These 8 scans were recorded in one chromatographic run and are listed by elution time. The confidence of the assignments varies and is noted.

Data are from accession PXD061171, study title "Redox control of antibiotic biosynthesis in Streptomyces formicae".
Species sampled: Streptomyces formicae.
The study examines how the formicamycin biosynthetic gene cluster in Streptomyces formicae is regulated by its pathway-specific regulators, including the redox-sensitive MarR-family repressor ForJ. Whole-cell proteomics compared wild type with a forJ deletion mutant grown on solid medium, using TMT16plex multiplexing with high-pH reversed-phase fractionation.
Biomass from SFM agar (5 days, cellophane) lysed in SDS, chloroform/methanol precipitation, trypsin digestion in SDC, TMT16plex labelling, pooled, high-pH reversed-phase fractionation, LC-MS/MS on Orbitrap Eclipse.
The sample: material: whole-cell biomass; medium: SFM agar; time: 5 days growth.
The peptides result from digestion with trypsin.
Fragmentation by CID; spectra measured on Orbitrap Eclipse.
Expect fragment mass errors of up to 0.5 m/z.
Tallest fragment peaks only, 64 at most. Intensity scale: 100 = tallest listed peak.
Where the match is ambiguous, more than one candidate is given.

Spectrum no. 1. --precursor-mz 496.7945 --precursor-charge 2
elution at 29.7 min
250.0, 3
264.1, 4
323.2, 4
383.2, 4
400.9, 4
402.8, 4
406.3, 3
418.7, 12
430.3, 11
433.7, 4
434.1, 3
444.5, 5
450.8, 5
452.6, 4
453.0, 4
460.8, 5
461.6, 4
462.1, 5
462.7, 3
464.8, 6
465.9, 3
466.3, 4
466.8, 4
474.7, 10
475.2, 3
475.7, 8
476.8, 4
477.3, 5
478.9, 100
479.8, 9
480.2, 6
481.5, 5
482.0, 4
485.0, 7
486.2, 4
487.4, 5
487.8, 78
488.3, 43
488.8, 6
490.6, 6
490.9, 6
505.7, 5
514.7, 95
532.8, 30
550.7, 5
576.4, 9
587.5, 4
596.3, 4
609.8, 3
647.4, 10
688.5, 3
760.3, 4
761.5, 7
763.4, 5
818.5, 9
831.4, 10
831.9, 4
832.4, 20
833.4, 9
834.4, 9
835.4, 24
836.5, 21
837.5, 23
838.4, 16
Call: (tmtpro)-TAVANGR, leaning
Fragment annotation:
250.0, 3 <n/a>
264.1, 4 <n/a>
323.2, 4 <n/a>
383.2, 4 <n/a>
400.9, 4 <n/a>
402.8, 4 <n/a>
406.3, 3 <b(1)>
418.7, 12 <n/a>
430.3, 11 <n/a>
433.7, 4 <n/a>
434.1, 3 <n/a>
444.5, 5 <n/a>
450.8, 5 <n/a>
452.6, 4 <n/a>
453.0, 4 <n/a>
460.8, 5 <n/a>
461.6, 4 <n/a>
462.1, 5 <n/a>
462.7, 3 <n/a>
464.8, 6 <n/a>
465.9, 3 <n/a>
466.3, 4 <n/a>
466.8, 4 <n/a>
474.7, 10 <n/a>
475.2, 3 <n/a>
475.7, 8 <n/a>
476.8, 4 <n/a>
477.3, 5 <b(2)>
478.9, 100 <n/a>
479.8, 9 <n/a>
480.2, 6 <n/a>
481.5, 5 <n/a>
482.0, 4 <n/a>
485.0, 7 <n/a>
486.2, 4 <n/a>
487.4, 5 <n/a>
487.8, 78 <precursor-H2O++>
488.3, 43 <n/a>
488.8, 6 <n/a>
490.6, 6 <n/a>
490.9, 6 <n/a>
505.7, 5 <n/a>
514.7, 95 <n/a>
532.8, 30 <n/a>
550.7, 5 <n/a>
576.4, 9 <b(3)>
587.5, 4 <y(6)>
596.3, 4 <n/a>
609.8, 3 <n/a>
647.4, 10 <b(4)>
688.5, 3 <n/a>
760.3, 4 <n/a>
761.5, 7 <b(5)>
763.4, 5 <n/a>
818.5, 9 <b(6)>
831.4, 10 <n/a>
831.9, 4 <n/a>
832.4, 20 <n/a>
833.4, 9 <n/a>
834.4, 9 <n/a>
835.4, 24 <n/a>
836.5, 21 <n/a>
837.5, 23 <n/a>
838.4, 16 <n/a>

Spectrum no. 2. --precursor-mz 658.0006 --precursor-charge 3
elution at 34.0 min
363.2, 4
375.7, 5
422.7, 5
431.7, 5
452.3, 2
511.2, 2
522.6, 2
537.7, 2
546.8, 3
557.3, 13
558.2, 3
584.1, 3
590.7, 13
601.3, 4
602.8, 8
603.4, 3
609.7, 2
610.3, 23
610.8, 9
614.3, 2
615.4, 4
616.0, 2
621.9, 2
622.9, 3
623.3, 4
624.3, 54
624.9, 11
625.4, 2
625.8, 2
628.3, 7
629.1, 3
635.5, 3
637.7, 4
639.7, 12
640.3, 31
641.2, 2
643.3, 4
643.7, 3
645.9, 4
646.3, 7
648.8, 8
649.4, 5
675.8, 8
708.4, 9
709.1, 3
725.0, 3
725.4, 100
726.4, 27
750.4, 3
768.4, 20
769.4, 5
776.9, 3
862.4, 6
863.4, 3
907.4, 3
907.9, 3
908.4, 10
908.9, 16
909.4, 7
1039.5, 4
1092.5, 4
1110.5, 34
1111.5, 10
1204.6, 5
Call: (tmtpro)-TC(cam)TTPSSAHPAPTRPS, fairly confident
Molecular formula: C76[13C]7H135N23[15N]2O28S
Calculated mass: 1970.9805 Da
Error: -0.3 ppm
Backbone bonds with an ion: 7 of 15
Source protein: Carrier domain-containing protein (KY5_2298c, A0A291Q723)
Fragment annotation:
363.2, 4 <y(7)++>
375.7, 5 <n/a>
422.7, 5 <n/a>
431.7, 5 <y(8)++>
452.3, 2 <n/a>
511.2, 2 <n/a>
522.6, 2 <n/a>
537.7, 2 <n/a>
546.8, 3 <n/a>
557.3, 13 <y(5)>
558.2, 3 <y(5) M+1>
584.1, 3 <n/a>
590.7, 13 <b(14)+++>
601.3, 4 <n/a>
602.8, 8 <y(12)++>
603.4, 3 <n/a>
609.7, 2 <n/a>
610.3, 23 <y(6)-H2O>
610.8, 9 <n/a>
614.3, 2 <n/a>
615.4, 4 <n/a>
616.0, 2 <n/a>
621.9, 2 <n/a>
622.9, 3 <n/a>
623.3, 4 <n/a>
624.3, 54 <b(9)++>
624.9, 11 <n/a>
625.4, 2 <n/a>
625.8, 2 <n/a>
628.3, 7 <y(6)>
629.1, 3 <y(6) M+1>
635.5, 3 <n/a>
637.7, 4 <n/a>
639.7, 12 <n/a>
640.3, 31 <n/a>
641.2, 2 <n/a>
643.3, 4 <n/a>
643.7, 3 <n/a>
645.9, 4 <n/a>
646.3, 7 <n/a>
648.8, 8 <n/a>
649.4, 5 <b(3)-H2O>
675.8, 8 <n/a>
708.4, 9 <b(11)++>
709.1, 3 <n/a>
725.0, 3 <n/a>
725.4, 100 <y(7)>
726.4, 27 <y(7) M+1>
750.4, 3 <b(4)-H2O>
768.4, 20 <b(4)>
769.4, 5 <b(4) M+1>
776.9, 3 <n/a>
862.4, 6 <y(8)>
863.4, 3 <y(8) M+1>
907.4, 3 <n/a>
907.9, 3 <n/a>
908.4, 10 <n/a>
908.9, 16 <n/a>
909.4, 7 <n/a>
1039.5, 4 <b(7)>
1092.5, 4 <b(8)-H2O>
1110.5, 34 <b(8)>
1111.5, 10 <b(8) M+1>
1204.6, 5 <y(12)>

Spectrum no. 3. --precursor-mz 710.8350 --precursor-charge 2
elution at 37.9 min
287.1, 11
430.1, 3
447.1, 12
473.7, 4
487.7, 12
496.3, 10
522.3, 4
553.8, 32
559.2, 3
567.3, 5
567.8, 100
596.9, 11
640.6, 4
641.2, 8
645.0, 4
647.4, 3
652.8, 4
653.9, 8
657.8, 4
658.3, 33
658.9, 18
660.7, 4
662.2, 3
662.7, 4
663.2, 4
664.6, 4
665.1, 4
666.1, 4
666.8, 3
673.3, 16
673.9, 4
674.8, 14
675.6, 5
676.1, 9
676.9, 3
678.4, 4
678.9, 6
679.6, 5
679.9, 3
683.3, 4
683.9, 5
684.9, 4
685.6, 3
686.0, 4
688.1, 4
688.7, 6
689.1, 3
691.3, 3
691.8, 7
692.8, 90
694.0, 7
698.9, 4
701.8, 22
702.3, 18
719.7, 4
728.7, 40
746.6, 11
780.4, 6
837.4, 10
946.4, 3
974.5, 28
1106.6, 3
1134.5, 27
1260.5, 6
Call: (tmtpro)-AMTTAGHC(cam)PNG, confident
Molecular formula: C51[13C]7H94N16[15N]2O19S2
Calculated mass: 1419.6560 Da
Error: -0.4 ppm
Backbone bonds with an ion: 5 of 10
Source protein: Streptogrisin-C (Serine protease C) (SGPC) (KY5_0717, A0A291Q2M1)
Fragment annotation:
287.1, 11 <y(3)>
430.1, 3 <y(4)-NH3>
447.1, 12 <y(4)>
473.7, 4 <n/a>
487.7, 12 <b(7)++>
496.3, 10 <n/a>
522.3, 4 <n/a>
553.8, 32 <n/a>
559.2, 3 <n/a>
567.3, 5 <n/a>
567.8, 100 <b(8)++>
596.9, 11 <n/a>
640.6, 4 <n/a>
641.2, 8 <y(6)>
645.0, 4 <n/a>
647.4, 3 <n/a>
652.8, 4 <n/a>
653.9, 8 <n/a>
657.8, 4 <n/a>
658.3, 33 <n/a>
658.9, 18 <n/a>
660.7, 4 <n/a>
662.2, 3 <n/a>
662.7, 4 <n/a>
663.2, 4 <n/a>
664.6, 4 <n/a>
665.1, 4 <n/a>
666.1, 4 <n/a>
666.8, 3 <n/a>
673.3, 16 <b(10)++>
673.9, 4 <n/a>
674.8, 14 <n/a>
675.6, 5 <n/a>
676.1, 9 <n/a>
676.9, 3 <n/a>
678.4, 4 <n/a>
678.9, 6 <n/a>
679.6, 5 <n/a>
679.9, 3 <n/a>
683.3, 4 <n/a>
683.9, 5 <n/a>
684.9, 4 <n/a>
685.6, 3 <n/a>
686.0, 4 <n/a>
688.1, 4 <n/a>
688.7, 6 <n/a>
689.1, 3 <n/a>
691.3, 3 <b(4)-H2O>
691.8, 7 <n/a>
692.8, 90 <n/a>
694.0, 7 <n/a>
698.9, 4 <n/a>
701.8, 22 <precursor-H2O++>
702.3, 18 <n/a>
719.7, 4 <n/a>
728.7, 40 <n/a>
746.6, 11 <n/a>
780.4, 6 <b(5)>
837.4, 10 <b(6)>
946.4, 3 <n/a>
974.5, 28 <b(7)>
1106.6, 3 <a(8)>
1134.5, 27 <b(8)>
1260.5, 6 <n/a>

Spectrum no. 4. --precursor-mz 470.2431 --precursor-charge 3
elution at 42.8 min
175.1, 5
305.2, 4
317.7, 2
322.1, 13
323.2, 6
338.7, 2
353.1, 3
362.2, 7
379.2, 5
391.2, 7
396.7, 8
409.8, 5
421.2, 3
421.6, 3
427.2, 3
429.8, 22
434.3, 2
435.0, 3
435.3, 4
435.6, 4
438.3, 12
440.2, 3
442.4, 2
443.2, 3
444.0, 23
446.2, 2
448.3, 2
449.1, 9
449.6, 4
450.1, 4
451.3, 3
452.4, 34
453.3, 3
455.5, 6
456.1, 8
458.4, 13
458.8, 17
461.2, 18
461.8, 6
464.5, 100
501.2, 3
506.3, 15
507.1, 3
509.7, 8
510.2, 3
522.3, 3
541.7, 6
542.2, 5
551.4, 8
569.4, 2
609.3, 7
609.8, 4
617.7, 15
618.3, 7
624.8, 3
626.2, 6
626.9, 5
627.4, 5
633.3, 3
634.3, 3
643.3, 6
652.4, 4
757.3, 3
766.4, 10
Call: (tmtpro)-FVTNHDTDR, confident
Molecular formula: C54[13C]7H94N16[15N]2O20
Calculated mass: 1407.7067 Da
Error: +0.5 ppm
Backbone bonds with an ion: 6 of 8
Source protein: Alpha-amylase (KY5_2222, A0A291Q620)
Fragment annotation:
175.1, 5 <y(1)>
305.2, 4 <n/a>
317.7, 2 <n/a>
322.1, 13 <y(5)++>
323.2, 6 <n/a>
338.7, 2 <n/a>
353.1, 3 <n/a>
362.2, 7 <n/a>
379.2, 5 <y(6)++>
391.2, 7 <y(3)>
396.7, 8 <n/a>
409.8, 5 <n/a>
421.2, 3 <n/a>
421.6, 3 <n/a>
427.2, 3 <n/a>
429.8, 22 <y(7)++>
434.3, 2 <n/a>
435.0, 3 <n/a>
435.3, 4 <n/a>
435.6, 4 <n/a>
438.3, 12 <n/a>
440.2, 3 <n/a>
442.4, 2 <n/a>
443.2, 3 <n/a>
444.0, 23 <n/a>
446.2, 2 <n/a>
448.3, 2 <n/a>
449.1, 9 <n/a>
449.6, 4 <n/a>
450.1, 4 <n/a>
451.3, 3 <n/a>
452.4, 34 <b(5)++ or b(1)>
453.3, 3 <n/a>
455.5, 6 <n/a>
456.1, 8 <n/a>
458.4, 13 <n/a>
458.8, 17 <n/a>
461.2, 18 <n/a>
461.8, 6 <n/a>
464.5, 100 <precursor-H2O+++>
501.2, 3 <n/a>
506.3, 15 <y(4)>
507.1, 3 <y(4) M+1>
509.7, 8 <n/a>
510.2, 3 <n/a>
522.3, 3 <n/a>
541.7, 6 <n/a>
542.2, 5 <n/a>
551.4, 8 <b(2)>
569.4, 2 <n/a>
609.3, 7 <n/a>
609.8, 4 <n/a>
617.7, 15 <b(8)++>
618.3, 7 <n/a>
624.8, 3 <n/a>
626.2, 6 <n/a>
626.9, 5 <n/a>
627.4, 5 <n/a>
633.3, 3 <n/a>
634.3, 3 <n/a>
643.3, 6 <y(5)>
652.4, 4 <b(3)>
757.3, 3 <y(6)>
766.4, 10 <b(4)>

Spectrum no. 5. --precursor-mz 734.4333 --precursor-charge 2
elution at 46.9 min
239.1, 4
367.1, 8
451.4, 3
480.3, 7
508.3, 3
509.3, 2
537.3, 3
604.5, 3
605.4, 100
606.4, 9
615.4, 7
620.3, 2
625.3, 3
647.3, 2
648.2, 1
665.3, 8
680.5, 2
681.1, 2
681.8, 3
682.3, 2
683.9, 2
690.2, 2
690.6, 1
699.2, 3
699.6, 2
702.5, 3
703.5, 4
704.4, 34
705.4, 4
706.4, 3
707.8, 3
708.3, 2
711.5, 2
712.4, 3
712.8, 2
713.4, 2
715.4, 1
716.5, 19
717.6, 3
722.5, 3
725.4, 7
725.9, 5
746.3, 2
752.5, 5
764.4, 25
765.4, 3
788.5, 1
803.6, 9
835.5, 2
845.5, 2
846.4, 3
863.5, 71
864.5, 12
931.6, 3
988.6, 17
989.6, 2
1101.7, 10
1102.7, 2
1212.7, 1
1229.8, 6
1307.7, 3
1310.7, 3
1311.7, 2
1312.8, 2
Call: THQIGQVVPGK(tmtpro), confident
Molecular formula: C59[13C]7H111N17[15N]2O18
Calculated mass: 1466.8530 Da
Error: -0.7 ppm
Backbone bonds with an ion: 9 of 10
Fragment annotation:
239.1, 4 <b(2)>
367.1, 8 <b(3)>
451.4, 3 <y(1)>
480.3, 7 <b(4)>
508.3, 3 <y(2)>
509.3, 2 <n/a>
537.3, 3 <b(5)>
604.5, 3 <n/a>
605.4, 100 <y(3)>
606.4, 9 <y(3) M+1>
615.4, 7 <y(9)++>
620.3, 2 <n/a>
625.3, 3 <n/a>
647.3, 2 <b(6)-H2O>
648.2, 1 <n/a>
665.3, 8 <b(6)>
680.5, 2 <n/a>
681.1, 2 <n/a>
681.8, 3 <n/a>
682.3, 2 <n/a>
683.9, 2 <n/a>
690.2, 2 <n/a>
690.6, 1 <n/a>
699.2, 3 <n/a>
699.6, 2 <n/a>
702.5, 3 <n/a>
703.5, 4 <n/a>
704.4, 34 <y(4)>
705.4, 4 <y(4) M+1>
706.4, 3 <n/a>
707.8, 3 <n/a>
708.3, 2 <n/a>
711.5, 2 <n/a>
712.4, 3 <n/a>
712.8, 2 <n/a>
713.4, 2 <n/a>
715.4, 1 <n/a>
716.5, 19 <n/a>
717.6, 3 <n/a>
722.5, 3 <n/a>
725.4, 7 <precursor-H2O++>
725.9, 5 <n/a>
746.3, 2 <n/a>
752.5, 5 <n/a>
764.4, 25 <b(7)>
765.4, 3 <b(7) M+1>
788.5, 1 <n/a>
803.6, 9 <y(5)>
835.5, 2 <n/a>
845.5, 2 <b(8)-H2O>
846.4, 3 <b(8)-NH3>
863.5, 71 <b(8)>
864.5, 12 <b(8) M+1>
931.6, 3 <y(6)>
988.6, 17 <y(7)>
989.6, 2 <n/a>
1101.7, 10 <y(8)>
1102.7, 2 <y(8) M+1>
1212.7, 1 <n/a>
1229.8, 6 <y(9)>
1307.7, 3 <n/a>
1310.7, 3 <n/a>
1311.7, 2 <n/a>
1312.8, 2 <n/a>

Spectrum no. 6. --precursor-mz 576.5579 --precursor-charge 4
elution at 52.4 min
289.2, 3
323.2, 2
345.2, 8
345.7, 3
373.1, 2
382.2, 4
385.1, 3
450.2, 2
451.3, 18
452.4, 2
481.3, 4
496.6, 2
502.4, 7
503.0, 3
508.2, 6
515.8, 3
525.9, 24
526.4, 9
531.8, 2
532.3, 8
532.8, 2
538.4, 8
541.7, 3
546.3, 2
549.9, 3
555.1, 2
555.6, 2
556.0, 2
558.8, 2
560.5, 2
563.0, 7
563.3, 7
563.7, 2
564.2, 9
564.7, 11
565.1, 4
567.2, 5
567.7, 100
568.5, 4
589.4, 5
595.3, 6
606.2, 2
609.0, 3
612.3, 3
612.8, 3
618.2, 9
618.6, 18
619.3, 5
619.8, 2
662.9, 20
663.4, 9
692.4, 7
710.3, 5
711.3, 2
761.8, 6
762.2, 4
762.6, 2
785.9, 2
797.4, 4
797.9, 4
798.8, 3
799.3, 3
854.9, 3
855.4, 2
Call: (tmtpro)-RIN(deam)GVDYNSPTADGSK(tmtpro), fairly confident or (tmtpro)-RINGVDYN(deam)SPTADGSK(tmtpro), doubtful
Molecular formula: C86[13C]14H161N23[15N]4O34
Calculated mass: 2302.2050 Da
Error: -1.1 ppm
Backbone bonds with an ion: 6 of 15
Source protein: Neutral metalloproteinase (KY5_0630c, A0A291Q2C1)
Fragment annotation, assuming the first:
289.2, 3 <n/a>
323.2, 2 <n/a>
345.2, 8 <b(3)++>
345.7, 3 <n/a>
373.1, 2 <n/a>
382.2, 4 <n/a>
385.1, 3 <n/a>
450.2, 2 <n/a>
451.3, 18 <y(1)>
452.4, 2 <y(1) M+1>
481.3, 4 <n/a>
496.6, 2 <n/a>
502.4, 7 <n/a>
503.0, 3 <n/a>
508.2, 6 <n/a>
515.8, 3 <n/a>
525.9, 24 <n/a>
526.4, 9 <n/a>
531.8, 2 <n/a>
532.3, 8 <n/a>
532.8, 2 <n/a>
538.4, 8 <y(2)>
541.7, 3 <n/a>
546.3, 2 <n/a>
549.9, 3 <n/a>
555.1, 2 <n/a>
555.6, 2 <n/a>
556.0, 2 <n/a>
558.8, 2 <n/a>
560.5, 2 <n/a>
563.0, 7 <n/a>
563.3, 7 <n/a>
563.7, 2 <n/a>
564.2, 9 <n/a>
564.7, 11 <n/a>
565.1, 4 <n/a>
567.2, 5 <n/a>
567.7, 100 <n/a>
568.5, 4 <n/a>
589.4, 5 <n/a>
595.3, 6 <y(3)>
606.2, 2 <n/a>
609.0, 3 <n/a>
612.3, 3 <n/a>
612.8, 3 <n/a>
618.2, 9 <n/a>
618.6, 18 <n/a>
619.3, 5 <n/a>
619.8, 2 <n/a>
662.9, 20 <b(9)++>
663.4, 9 <n/a>
692.4, 7 <n/a>
710.3, 5 <y(4)>
711.3, 2 <y(4) M+1>
761.8, 6 <n/a>
762.2, 4 <n/a>
762.6, 2 <n/a>
785.9, 2 <n/a>
797.4, 4 <n/a>
797.9, 4 <n/a>
798.8, 3 <n/a>
799.3, 3 <n/a>
854.9, 3 <n/a>
855.4, 2 <n/a>

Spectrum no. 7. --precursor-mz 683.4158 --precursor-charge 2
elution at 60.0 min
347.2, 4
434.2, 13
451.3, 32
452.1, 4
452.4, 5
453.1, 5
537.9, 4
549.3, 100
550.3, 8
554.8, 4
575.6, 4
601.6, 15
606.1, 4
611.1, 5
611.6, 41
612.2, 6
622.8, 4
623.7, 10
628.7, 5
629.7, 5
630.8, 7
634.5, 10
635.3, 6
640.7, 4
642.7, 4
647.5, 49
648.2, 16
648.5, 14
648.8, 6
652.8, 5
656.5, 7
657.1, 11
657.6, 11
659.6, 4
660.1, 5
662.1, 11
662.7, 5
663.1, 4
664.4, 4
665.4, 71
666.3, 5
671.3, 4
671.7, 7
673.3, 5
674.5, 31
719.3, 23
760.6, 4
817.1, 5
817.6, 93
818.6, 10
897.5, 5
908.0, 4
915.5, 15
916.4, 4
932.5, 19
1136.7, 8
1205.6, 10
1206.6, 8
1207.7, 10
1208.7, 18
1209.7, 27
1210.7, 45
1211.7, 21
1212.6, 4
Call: (tmtpro)-EN(deam)GLPVK(tmtpro), confident
Molecular formula: C49[13C]14H106N10[15N]4O18
Calculated mass: 1364.8161 Da
Error: +0.7 ppm
Backbone bonds with an ion: 5 of 6
Source protein: 3-ketoacyl-CoA thiolase (KY5_6198c, A0A291QI74)
Fragment annotation:
347.2, 4 <n/a>
434.2, 13 <b(1)>
451.3, 32 <y(1)>
452.1, 4 <n/a>
452.4, 5 <n/a>
453.1, 5 <n/a>
537.9, 4 <n/a>
549.3, 100 <b(2)>
550.3, 8 <n/a>
554.8, 4 <n/a>
575.6, 4 <n/a>
601.6, 15 <n/a>
606.1, 4 <n/a>
611.1, 5 <n/a>
611.6, 41 <n/a>
612.2, 6 <n/a>
622.8, 4 <n/a>
623.7, 10 <n/a>
628.7, 5 <n/a>
629.7, 5 <n/a>
630.8, 7 <n/a>
634.5, 10 <n/a>
635.3, 6 <n/a>
640.7, 4 <n/a>
642.7, 4 <n/a>
647.5, 49 <y(3)>
648.2, 16 <n/a>
648.5, 14 <n/a>
648.8, 6 <n/a>
652.8, 5 <n/a>
656.5, 7 <n/a>
657.1, 11 <n/a>
657.6, 11 <n/a>
659.6, 4 <n/a>
660.1, 5 <n/a>
662.1, 11 <n/a>
662.7, 5 <n/a>
663.1, 4 <n/a>
664.4, 4 <n/a>
665.4, 71 <n/a>
666.3, 5 <n/a>
671.3, 4 <n/a>
671.7, 7 <n/a>
673.3, 5 <n/a>
674.5, 31 <precursor-H2O++>
719.3, 23 <b(4)>
760.6, 4 <y(4)>
817.1, 5 <n/a>
817.6, 93 <y(5)>
818.6, 10 <y(5) M+1>
897.5, 5 <b(6)-H2O>
908.0, 4 <n/a>
915.5, 15 <b(6)>
916.4, 4 <b(6) M+1>
932.5, 19 <y(6)>
1136.7, 8 <n/a>
1205.6, 10 <n/a>
1206.6, 8 <n/a>
1207.7, 10 <n/a>
1208.7, 18 <n/a>
1209.7, 27 <n/a>
1210.7, 45 <n/a>
1211.7, 21 <n/a>
1212.6, 4 <n/a>

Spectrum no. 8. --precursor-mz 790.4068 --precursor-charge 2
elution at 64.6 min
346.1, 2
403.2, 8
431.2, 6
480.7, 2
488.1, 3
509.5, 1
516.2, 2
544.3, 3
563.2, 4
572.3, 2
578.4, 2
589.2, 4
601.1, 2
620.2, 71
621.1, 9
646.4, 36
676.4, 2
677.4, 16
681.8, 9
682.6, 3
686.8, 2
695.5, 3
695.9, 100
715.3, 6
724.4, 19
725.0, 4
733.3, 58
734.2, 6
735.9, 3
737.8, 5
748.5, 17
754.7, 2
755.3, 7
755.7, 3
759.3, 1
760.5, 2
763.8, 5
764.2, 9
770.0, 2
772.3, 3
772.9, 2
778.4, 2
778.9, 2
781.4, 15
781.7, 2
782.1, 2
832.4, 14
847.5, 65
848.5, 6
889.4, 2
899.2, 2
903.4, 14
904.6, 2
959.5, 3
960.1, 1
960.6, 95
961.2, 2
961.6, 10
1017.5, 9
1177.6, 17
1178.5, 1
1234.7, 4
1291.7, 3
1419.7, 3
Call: (tmtpro)-GDTVAVIGC(cam)GGVGN, confident
Molecular formula: C59[13C]7H111N17[15N]2O23S
Calculated mass: 1578.7996 Da
Error: -0.4 ppm
Backbone bonds with an ion: 8 of 13
Source protein: Formaldehyde dehydrogenase MscR, NAD/mycothiol-dependent / S-nitrosomycothiol reductase MscR (KY5_1139, A0A291Q3T2)
Fragment annotation:
346.1, 2 <y(4)>
403.2, 8 <y(5)>
431.2, 6 <n/a>
480.7, 2 <n/a>
488.1, 3 <n/a>
509.5, 1 <n/a>
516.2, 2 <n/a>
544.3, 3 <n/a>
563.2, 4 <y(6)>
572.3, 2 <n/a>
578.4, 2 <n/a>
589.2, 4 <n/a>
601.1, 2 <n/a>
620.2, 71 <y(7)>
621.1, 9 <y(7) M+1>
646.4, 36 <n/a>
676.4, 2 <n/a>
677.4, 16 <b(4)>
681.8, 9 <n/a>
682.6, 3 <n/a>
686.8, 2 <n/a>
695.5, 3 <n/a>
695.9, 100 <n/a>
715.3, 6 <y(8)-H2O>
724.4, 19 <n/a>
725.0, 4 <n/a>
733.3, 58 <y(8)>
734.2, 6 <y(8) M+1>
735.9, 3 <n/a>
737.8, 5 <n/a>
748.5, 17 <b(5)>
754.7, 2 <n/a>
755.3, 7 <n/a>
755.7, 3 <n/a>
759.3, 1 <n/a>
760.5, 2 <n/a>
763.8, 5 <n/a>
764.2, 9 <n/a>
770.0, 2 <n/a>
772.3, 3 <n/a>
772.9, 2 <n/a>
778.4, 2 <n/a>
778.9, 2 <n/a>
781.4, 15 <precursor-H2O++>
781.7, 2 <n/a>
782.1, 2 <n/a>
832.4, 14 <y(9)>
847.5, 65 <b(6)>
848.5, 6 <b(6) M+1>
889.4, 2 <n/a>
899.2, 2 <n/a>
903.4, 14 <y(10)>
904.6, 2 <y(10) M+1>
959.5, 3 <n/a>
960.1, 1 <n/a>
960.6, 95 <b(7)>
961.2, 2 <n/a>
961.6, 10 <n/a>
1017.5, 9 <b(8)>
1177.6, 17 <b(9)>
1178.5, 1 <b(9) M+1>
1234.7, 4 <b(10)>
1291.7, 3 <b(11)>
1419.7, 3 <a(13)>